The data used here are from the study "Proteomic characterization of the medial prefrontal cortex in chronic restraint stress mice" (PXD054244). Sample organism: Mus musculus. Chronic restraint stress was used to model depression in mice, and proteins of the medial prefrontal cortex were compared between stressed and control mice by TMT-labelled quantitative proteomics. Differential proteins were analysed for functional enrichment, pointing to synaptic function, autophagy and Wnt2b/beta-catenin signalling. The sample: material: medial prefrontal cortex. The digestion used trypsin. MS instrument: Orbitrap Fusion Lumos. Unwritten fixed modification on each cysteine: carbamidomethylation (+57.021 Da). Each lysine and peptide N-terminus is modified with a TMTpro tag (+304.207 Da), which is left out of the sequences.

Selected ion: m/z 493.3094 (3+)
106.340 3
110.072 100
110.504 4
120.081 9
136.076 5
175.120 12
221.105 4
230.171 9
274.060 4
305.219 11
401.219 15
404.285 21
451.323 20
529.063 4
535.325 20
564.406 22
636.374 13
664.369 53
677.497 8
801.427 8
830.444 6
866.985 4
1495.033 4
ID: VMEHLLK - 0.99
Modified residues: only the fixed ones | Molecular formula: C55[13C]14H118N12[15N]4O16S | Theoretical neutral mass: 1476.8984 Da | Mass error: +5.4 ppm | Explained intensity: 81% | Backbone bonds with an ion: 6 of 6
Peak identities:
106.340 3 ?
110.072 100 imm(H)
110.504 4 ?
120.081 9 ?
136.076 5 ?
175.120 12 ?
221.105 4 ?
230.171 9 ?
274.060 4 ?
305.219 11 cleaved tag
401.219 15 b(4)^2+
404.285 21 b(1)
451.323 20 y(1)
529.063 4 ?
535.325 20 b(2)
564.406 22 y(2)
636.374 13 a(3)
664.369 53 b(3)
677.497 8 y(3)
801.427 8 b(4)
830.444 6 ?
866.985 4 ?
1495.033 4 ?